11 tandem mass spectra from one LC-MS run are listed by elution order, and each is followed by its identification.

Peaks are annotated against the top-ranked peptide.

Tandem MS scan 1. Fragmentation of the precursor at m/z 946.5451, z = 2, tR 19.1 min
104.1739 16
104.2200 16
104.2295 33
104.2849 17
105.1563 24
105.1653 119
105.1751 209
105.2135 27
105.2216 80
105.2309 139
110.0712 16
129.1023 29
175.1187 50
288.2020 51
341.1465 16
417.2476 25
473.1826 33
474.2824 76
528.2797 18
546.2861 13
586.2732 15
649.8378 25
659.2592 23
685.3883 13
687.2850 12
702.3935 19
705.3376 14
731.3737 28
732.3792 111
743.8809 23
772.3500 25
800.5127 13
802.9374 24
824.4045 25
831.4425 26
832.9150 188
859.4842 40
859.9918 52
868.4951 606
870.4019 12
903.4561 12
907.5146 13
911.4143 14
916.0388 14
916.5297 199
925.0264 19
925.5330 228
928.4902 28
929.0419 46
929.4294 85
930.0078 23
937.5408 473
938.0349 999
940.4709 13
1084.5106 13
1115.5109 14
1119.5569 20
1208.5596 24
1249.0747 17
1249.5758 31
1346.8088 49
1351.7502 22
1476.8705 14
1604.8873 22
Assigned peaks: 175.12: y1+ +R, 288.20: y2+ +L, 417.25: y3+ +E, 546.29: y4+ +E, 702.39: y5+ +R, 1346.81: b13+, 1604.89: b15+ +EE, 802.94: b15++, 859.48: b16++ +L, 528.28: y4-H2O+, 937.54: p-H2O++, 938.03: p-NH3++, 110.07: Imm-H, 859.99: b16++ M+1
Top hit: VVSSVLAHAGLRREELR
Certainty: fairly high
Chemical formula: C81H142N28O24; Precursor error: +0.2 ppm; Observed mass: 1891.076 Da; Residues whose order the peaks leave open: V1-R12

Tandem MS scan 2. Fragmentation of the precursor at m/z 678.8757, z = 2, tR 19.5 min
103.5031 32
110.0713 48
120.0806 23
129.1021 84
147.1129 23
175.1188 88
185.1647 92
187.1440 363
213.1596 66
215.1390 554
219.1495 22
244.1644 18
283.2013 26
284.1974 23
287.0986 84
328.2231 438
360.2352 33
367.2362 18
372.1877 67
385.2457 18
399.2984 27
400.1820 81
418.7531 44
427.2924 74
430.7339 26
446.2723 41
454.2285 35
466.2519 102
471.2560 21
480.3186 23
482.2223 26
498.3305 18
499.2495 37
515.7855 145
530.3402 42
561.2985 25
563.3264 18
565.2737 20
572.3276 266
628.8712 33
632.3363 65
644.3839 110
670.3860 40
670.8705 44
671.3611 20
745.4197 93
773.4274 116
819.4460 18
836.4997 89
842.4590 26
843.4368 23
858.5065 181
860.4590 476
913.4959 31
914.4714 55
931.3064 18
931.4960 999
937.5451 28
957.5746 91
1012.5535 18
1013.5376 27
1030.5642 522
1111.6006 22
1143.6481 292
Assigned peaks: 147.11: y1+ +K, 446.27: y4+ +GKN, 561.30: y5+ +D, 632.34: y6+ +A, 745.42: y7+ +I, 858.51: y8+ +I, 957.57: y9+ +V, 287.10: b3+ +GDN, 400.18: b4+ +L, 499.25: b5+ +V, 129.10: y1-H2O+, 482.22: b5-NH3+, 372.19: a4+, 471.26: a5+
Top hit: GDNLVIIADGKNK
Certainty: fairly high
Chemical formula: C58H101N17O20; Precursor error: -3.0 ppm; Observed mass: 1355.737 Da; Residues whose order the peaks leave open: G1-N3, G10-N12

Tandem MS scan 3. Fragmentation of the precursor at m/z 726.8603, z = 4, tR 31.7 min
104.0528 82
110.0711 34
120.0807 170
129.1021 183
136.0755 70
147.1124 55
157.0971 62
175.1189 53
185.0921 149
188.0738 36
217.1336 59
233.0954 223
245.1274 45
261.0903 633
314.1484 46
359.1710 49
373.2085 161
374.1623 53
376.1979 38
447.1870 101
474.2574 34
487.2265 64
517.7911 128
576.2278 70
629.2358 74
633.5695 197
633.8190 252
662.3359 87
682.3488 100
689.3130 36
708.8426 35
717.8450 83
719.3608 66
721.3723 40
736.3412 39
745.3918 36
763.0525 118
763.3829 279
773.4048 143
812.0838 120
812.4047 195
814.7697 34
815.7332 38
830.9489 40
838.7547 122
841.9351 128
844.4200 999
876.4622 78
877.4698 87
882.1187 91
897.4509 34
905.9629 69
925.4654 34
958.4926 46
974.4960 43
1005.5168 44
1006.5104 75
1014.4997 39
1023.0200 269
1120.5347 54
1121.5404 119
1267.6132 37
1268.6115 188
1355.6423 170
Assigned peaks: 175.12: y1+ +R, 517.79: y8++, 773.40: y13++, 841.94: y14++ +H, 905.96: y15++ +Q, 974.50: y16++ +H, 1023.02: y17++ +P, 682.35: y17+++, 763.05: y19+++ +NQ, 844.42: y21+++ +PF, 633.57: y21++++, 882.12: y22+++ +I, 261.09: b2+ +ME, 897.45: y15-NH3++, 1014.50: y17-NH3++, 233.10: a2+, 217.13: int PF-CO, 245.13: int PF, 359.17: int PFN, 487.23: int PFNQ, 104.05: Imm-M, 110.07: Imm-H, 120.08: Imm-F, 136.08: Imm-Y, 633.82: y21++++ M+1, 763.38: y19+++ M+1
Top hit: MEIPFNQPHQHGPELDYIRDAIQR
Certainty: fairly high
Chemical formula: C128H194N38O38S; Precursor error: -0.6 ppm; Observed mass: 2903.412 Da; Residues whose order the peaks leave open: M1-E2, P4-F5, N6-Q7, G12-D16, Y17-Q23

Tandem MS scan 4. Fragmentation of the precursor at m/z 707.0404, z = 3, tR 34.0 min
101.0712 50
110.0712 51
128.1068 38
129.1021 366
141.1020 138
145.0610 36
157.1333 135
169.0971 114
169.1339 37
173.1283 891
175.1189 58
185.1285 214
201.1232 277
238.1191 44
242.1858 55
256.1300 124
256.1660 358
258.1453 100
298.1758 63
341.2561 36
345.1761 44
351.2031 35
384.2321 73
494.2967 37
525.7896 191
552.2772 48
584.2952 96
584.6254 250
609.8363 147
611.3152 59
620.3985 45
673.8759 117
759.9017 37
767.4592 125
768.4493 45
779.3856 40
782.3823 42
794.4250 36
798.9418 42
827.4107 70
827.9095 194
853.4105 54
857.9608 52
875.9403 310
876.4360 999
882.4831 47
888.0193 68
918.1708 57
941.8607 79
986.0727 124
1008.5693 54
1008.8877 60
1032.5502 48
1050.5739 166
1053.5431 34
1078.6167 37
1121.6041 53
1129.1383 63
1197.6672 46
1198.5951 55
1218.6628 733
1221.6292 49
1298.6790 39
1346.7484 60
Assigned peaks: 175.12: y1+ +R, 794.43: y6+, 1198.60: y10+, 827.41: y15++, 875.94: y16++ +P, 185.13: b2+ +AL, 256.17: b3+ +A, 157.13: a2+, 101.07: Imm-Q
Top hit: ALALPPGMAVCTLSQKAYER
Certainty: fairly high
Chemical formula: C93H155N25O27S2; Precursor error: +1.3 ppm; Observed mass: 2118.099 Da; Residues whose order the peaks leave open: A1-L2, P6-V10, C11-S14, Q15-E19
Likely interfering peptide: TVGSPASLAGTSLHTGQPVTLTLKPAPADFGIKFR (5+, m/z 707.99): 201.12: b2+, 258.15: b3+, 345.18: b4+, 767.46: y6+, 882.48: y7+, 1050.57: y9+, 1218.66: y11+

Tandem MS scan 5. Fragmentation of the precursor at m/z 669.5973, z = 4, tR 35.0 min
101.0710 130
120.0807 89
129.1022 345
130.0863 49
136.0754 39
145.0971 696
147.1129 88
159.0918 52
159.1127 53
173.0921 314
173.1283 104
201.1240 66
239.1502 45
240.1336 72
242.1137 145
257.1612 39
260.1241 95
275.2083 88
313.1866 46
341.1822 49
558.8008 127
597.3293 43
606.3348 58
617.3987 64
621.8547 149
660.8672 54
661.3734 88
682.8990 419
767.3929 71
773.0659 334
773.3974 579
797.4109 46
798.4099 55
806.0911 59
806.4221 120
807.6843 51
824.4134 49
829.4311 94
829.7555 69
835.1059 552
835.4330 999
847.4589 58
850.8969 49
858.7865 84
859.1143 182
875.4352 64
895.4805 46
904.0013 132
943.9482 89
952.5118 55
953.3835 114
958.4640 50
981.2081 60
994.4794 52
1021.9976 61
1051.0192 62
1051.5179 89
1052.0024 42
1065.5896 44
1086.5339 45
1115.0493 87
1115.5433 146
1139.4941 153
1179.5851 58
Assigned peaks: 147.11: y1+ +K, 275.21: y2+ +K, 617.40: y5+ +TIQ, 895.48: y7+ +YD, 682.90: y11++, 773.07: y19+++, 806.09: y20+++ +V, 835.11: y21+++ +S, 858.79: y22+++ +A, 173.09: b2+ +TA, 260.12: b3+ +S, 129.10: y1-H2O+, 130.09: y1-NH3+, 242.11: b3-H2O+, 341.18: b4-H2O+, 145.10: a2+, 101.07: Imm-Q, 120.08: Imm-F, 136.08: Imm-Y, 773.40: y19+++ M+1, 806.42: y20+++ M+1, 835.43: y21+++ M+1, 859.11: y22+++ M+1
Top hit: TASVPNRGCYFDLRSIYDTIQKK
Certainty: fairly high
Chemical formula: C118H187N33O36S; Precursor error: +2.4 ppm; Observed mass: 2674.360 Da; Residues whose order the peaks leave open: P5-D12, L13-I16, Y17-D18, T19-Q21

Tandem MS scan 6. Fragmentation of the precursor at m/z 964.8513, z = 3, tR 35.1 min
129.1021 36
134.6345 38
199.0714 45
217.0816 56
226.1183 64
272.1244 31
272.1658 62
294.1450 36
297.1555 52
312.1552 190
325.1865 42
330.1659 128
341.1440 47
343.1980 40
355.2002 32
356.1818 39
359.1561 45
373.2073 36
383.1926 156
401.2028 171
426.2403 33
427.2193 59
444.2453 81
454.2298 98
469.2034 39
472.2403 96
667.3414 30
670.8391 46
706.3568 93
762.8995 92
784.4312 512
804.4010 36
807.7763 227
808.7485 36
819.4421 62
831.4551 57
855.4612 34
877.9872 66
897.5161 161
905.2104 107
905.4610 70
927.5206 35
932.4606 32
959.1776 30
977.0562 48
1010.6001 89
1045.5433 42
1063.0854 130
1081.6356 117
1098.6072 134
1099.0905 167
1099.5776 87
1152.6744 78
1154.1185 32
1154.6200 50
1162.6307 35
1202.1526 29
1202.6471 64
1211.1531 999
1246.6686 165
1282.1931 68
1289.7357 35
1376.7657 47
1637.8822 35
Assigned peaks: 784.43: y7+, 897.52: y8+ +I, 1010.60: y9+ +I, 1081.64: y10+ +A, 1152.67: y11+ +A, 1289.74: y12+ +H, 1376.77: y13+ +S, 877.99: y16++ +HQL, 927.52: y17++ +V, 977.06: y18++ +V, 1063.09: y20++ +GD, 1098.61: y21++ +A, 1162.63: y22++ +Q, 1211.15: y23++ +P, 1246.67: y24++ +A, 1282.19: y25++ +A, 217.08: b2+ +ES, 330.17: b3+ +L, 401.20: b4+ +A, 472.24: b5+ +A, 1154.12: y22-NH3++, 1202.15: y23-H2O++, 1202.65: y23-NH3++, 199.07: b2-H2O+, 312.16: b3-H2O+, 383.19: b4-H2O+, 454.23: b5-H2O+, 373.21: a4+, 444.25: a5+, 959.18: p-NH3+++, 226.12: int PQ, 272.12: int GDV, 297.16: int APQ, 343.20: int SLAA, 469.20: int PQAGD, 1154.62: y22-NH3++ M+1
Top hit: ESLAAPQAGDVVHQLSHAAIIPSSLQPR
Certainty: high
Chemical formula: C126H206N38O40; Precursor error: +2.3 ppm; Observed mass: 2891.532 Da; Residues whose order the peaks leave open: E1-S2, G9-D10, H13-L15, P22-R28

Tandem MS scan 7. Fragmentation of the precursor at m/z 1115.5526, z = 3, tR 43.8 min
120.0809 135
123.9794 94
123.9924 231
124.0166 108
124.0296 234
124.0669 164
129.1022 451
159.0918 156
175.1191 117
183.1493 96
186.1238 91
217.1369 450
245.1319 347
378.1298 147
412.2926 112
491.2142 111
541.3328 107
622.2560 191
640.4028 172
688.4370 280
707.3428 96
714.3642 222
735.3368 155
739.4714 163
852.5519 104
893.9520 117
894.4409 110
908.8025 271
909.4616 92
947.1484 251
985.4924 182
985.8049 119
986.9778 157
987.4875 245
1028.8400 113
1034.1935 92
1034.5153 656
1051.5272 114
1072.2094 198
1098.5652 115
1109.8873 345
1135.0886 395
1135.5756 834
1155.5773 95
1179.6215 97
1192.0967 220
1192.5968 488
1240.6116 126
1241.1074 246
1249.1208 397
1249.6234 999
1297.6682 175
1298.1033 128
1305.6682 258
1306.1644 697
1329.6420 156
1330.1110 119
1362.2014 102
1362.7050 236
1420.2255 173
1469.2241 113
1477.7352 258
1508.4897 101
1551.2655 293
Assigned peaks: 175.12: y1+ +R, 688.44: y6+, 714.36: y12++, 893.95: y15++ +MVE, 986.98: y16++ +W, 1135.09: y19++ +PAK, 1192.10: y20++ +N, 1249.12: y21++ +N, 1305.67: y22++ +L, 1362.20: y23++ +L, 245.13: b2+ +ML, 622.26: b5+ +FDD, 735.34: b6+ +L, 1240.61: y21-NH3++, 217.14: a2+, 707.34: a6+, 1109.89: p-NH3+++, 378.13: int FDD, 491.21: int LFDD, 120.08: Imm-F, 159.09: Imm-W, 987.49: y16++ M+1, 1192.60: y20++ M+1, 1241.11: y21-NH3++ M+1, 1249.62: y21++ M+1, 1306.16: y22++ M+1, 1362.71: y23++ M+1
Top hit: MLFDDLLNNPAKWMVESRDEHDIVLTSR
Certainty: fairly high
Chemical formula: C146H230N40O46S2; Precursor error: +0.9 ppm; Observed mass: 3343.636 Da; Residues whose order the peaks leave open: M1-L2, F3-D5, P10-K12, M14-E16, S17-D22, I23-S27

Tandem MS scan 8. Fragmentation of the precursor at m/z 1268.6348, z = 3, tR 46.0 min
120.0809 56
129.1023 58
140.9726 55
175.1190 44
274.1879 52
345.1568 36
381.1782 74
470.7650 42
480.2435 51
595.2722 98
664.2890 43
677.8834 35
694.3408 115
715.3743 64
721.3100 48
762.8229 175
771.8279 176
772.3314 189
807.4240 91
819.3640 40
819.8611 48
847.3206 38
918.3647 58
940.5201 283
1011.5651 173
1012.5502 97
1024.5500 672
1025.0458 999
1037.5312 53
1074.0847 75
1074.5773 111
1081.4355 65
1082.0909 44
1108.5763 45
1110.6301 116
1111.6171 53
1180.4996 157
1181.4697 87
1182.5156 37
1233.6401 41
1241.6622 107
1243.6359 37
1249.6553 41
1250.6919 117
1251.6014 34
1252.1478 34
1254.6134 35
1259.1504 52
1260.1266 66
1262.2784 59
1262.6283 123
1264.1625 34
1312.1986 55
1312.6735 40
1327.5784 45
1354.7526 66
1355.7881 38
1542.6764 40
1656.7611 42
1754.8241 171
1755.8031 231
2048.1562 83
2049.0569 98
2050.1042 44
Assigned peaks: 175.12: y1+ +R, 274.19: y2+ +V, 715.37: y7+, 940.52: y9+ +PK, 470.77: y9++, 1011.57: y10+ +A, 1110.63: y11+ +V, 1241.66: y12+ +M, 1354.75: y13+ +I, 677.88: y13++, 1024.55: y20++, 1074.08: y21++ +V, 1182.52: b11+, 1262.63: p-H2O+++, 381.18: int PPAD, 480.24: int PPADV, 595.27: int PPADVD, 120.08: Imm-F, 1025.05: y20++ M+1, 1074.58: y21++ M+1
Top hit: TLCCSHGFAYVFNTIVPPADVDVIMVAPKGPGTEVR
Certainty: fairly high
Chemical formula: C171H267N43O49S3; Precursor error: -1.6 ppm; Observed mass: 3802.883 Da; Residues whose order the peaks leave open: T1-V11, F12-I15, P17-V23, P28-K29, G30-E34

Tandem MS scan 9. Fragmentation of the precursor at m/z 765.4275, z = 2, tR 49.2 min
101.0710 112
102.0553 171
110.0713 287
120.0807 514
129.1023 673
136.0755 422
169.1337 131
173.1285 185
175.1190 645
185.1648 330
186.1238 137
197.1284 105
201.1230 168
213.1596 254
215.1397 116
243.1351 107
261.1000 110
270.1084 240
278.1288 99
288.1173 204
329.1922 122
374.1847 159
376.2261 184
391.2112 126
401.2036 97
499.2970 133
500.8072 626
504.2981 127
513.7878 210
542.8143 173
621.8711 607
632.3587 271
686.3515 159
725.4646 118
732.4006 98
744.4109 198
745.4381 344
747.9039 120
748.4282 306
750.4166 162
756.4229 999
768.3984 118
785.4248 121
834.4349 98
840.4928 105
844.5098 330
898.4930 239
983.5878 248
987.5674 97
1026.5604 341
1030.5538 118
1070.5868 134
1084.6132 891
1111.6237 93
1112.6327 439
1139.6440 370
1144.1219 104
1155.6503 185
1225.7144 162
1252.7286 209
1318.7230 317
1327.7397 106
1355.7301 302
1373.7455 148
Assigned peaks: 175.12: y1+ +R, 278.13: y2+ +C, 391.21: y3+ +L, 504.30: y4+ +I, 632.36: y5+ +Q, 745.44: y6+ +I, 844.51: y7+ +V, 500.81: y8++ +R, 621.87: y10++ +IE, 288.12: b3+ +ASE, 401.20: b4+ +I, 686.35: b6+ +ER, 785.42: b7+ +V, 898.49: b8+ +I, 1026.56: b9+ +Q, 513.79: b9++, 1139.64: b10+ +I, 1252.73: b11+ +L, 1355.73: b12+ +C, 261.10: y2-NH3+, 374.18: y3-NH3+, 983.59: y8-NH3+, 1111.62: y9-H2O+, 1112.63: y9-NH3+, 1225.71: y10-NH3+, 270.11: b3-H2O+, 768.40: b7-NH3+, 1327.74: a12+, 756.42: p-H2O++, 215.14: int EI-CO, 243.14: int EI, 101.07: Imm-Q, 102.06: Imm-E
Top hit: ASEIERVIQILCR
Certainty: high
Chemical formula: C65H116N20O20S; Precursor error: +0.6 ppm; Observed mass: 1528.840 Da; Residues whose order the peaks leave open: A1-E3
Likely interfering peptide: VIYAPFDLLGLPGR (2+, m/z 765.94): 213.16: b2+, 329.19: y3+, 376.23: b3+, 499.30: y5+, 725.46: y7+, 840.49: y8+, 987.57: y9+, 1084.61: y10+, 1155.65: y11+, 1318.72: y12+

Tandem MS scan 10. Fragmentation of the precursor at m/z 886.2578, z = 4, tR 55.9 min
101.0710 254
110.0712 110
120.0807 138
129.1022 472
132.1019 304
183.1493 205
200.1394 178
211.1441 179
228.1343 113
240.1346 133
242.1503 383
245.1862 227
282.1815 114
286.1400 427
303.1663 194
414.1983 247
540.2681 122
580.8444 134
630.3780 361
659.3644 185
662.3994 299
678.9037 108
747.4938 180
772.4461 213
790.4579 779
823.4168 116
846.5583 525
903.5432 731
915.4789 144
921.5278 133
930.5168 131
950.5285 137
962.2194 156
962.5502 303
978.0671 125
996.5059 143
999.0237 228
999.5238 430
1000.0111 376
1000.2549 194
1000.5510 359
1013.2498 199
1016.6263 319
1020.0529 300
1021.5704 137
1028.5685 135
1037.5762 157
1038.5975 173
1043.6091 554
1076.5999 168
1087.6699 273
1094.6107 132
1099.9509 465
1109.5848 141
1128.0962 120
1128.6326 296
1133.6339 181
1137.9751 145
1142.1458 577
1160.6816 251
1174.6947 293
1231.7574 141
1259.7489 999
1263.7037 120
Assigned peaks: 132.10: y1+ +L, 245.19: y2+ +I, 662.40: y5+ +RFN, 790.46: y6+ +Q, 903.54: y7+ +L, 1016.63: y8+ +L, 1087.67: y9+ +A, 1174.69: y10+ +S, 1142.15: y20++, 1043.61: y28+++, 286.14: b3+ +GDI, 414.20: b4+ +Q, 1160.68: b11+, 580.84: b11++, 1259.75: b12+ +V, 630.38: b12++, 678.90: b13++ +P, 1028.57: b19++, 1263.70: b24++, 1099.95: b30+++, 1133.63: y20-NH3++, 1231.76: a12+, 183.15: int LP-CO, 200.14: int NI-CO, 211.14: int LP, 228.13: int NI, 242.15: int IQ, 282.18: int PLA, 540.27: int PLAEE, 101.07: Imm-Q, 120.08: Imm-F
Top hit: GDIQPGIRLPLVPLAEEKEAQLSALLQRFNIL
Certainty: fairly high
Chemical formula: C161H269N43O46; Precursor error: -0.3 ppm; Observed mass: 3541.002 Da; Residues whose order the peaks leave open: G1-I3, P5-L11, L14-E19, A20-L22, R28-N30

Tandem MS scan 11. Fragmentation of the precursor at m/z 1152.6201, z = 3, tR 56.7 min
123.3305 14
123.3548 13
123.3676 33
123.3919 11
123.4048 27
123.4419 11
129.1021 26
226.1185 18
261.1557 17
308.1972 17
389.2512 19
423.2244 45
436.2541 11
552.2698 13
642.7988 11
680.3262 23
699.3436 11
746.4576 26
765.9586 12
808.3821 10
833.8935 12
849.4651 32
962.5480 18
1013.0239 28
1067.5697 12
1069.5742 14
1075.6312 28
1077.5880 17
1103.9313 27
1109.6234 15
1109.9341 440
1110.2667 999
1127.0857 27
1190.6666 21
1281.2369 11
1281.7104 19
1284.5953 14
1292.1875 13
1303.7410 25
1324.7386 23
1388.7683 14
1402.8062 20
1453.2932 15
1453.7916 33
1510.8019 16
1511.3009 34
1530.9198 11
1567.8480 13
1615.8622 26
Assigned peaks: 261.16: y3+ +GGK, 389.25: y4+ +K, 746.46: y7+ +PFL, 849.47: y8+ +C, 962.55: y9+ +I, 1075.63: y10+ +L, 1190.67: y11+ +D, 1303.74: y12+ +I, 1402.81: y13+ +V, 1530.92: y14+ +K, 765.96: y14++, 1281.24: y24++, 1324.74: y25++ +S, 1388.77: y26++ +Q, 1453.29: y27++ +E, 1510.80: y28++ +D, 1615.86: y30++ +PL, 1077.59: y30+++, 1109.93: y31+++ +P, 226.12: b3+ +GAP, 436.25: b5+ +PL, 680.33: b7+ +DE, 808.38: b8+ +Q, 129.10: y1-H2O+, 1110.27: y31+++ M+1, 1453.79: y27++ M+1, 1511.30: y28++ M+1
Top hit: GAPPLDEQSTSTEVLETGIKVIDLICPFLKGGK
Certainty: high
Chemical formula: C154H255N37O50S; Precursor error: +3.3 ppm; Observed mass: 3454.838 Da; Residues whose order the peaks leave open: G1-A2, P4-L5, T10-I19, P27-L29, G31-K33

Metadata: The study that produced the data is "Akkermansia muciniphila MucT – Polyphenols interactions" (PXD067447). organism=Akkermansia muciniphila ATCC BAA-835. Enzyme: trypsin. Acquisition details: instrument Orbitrap Exploris 480, fragmentation HCD.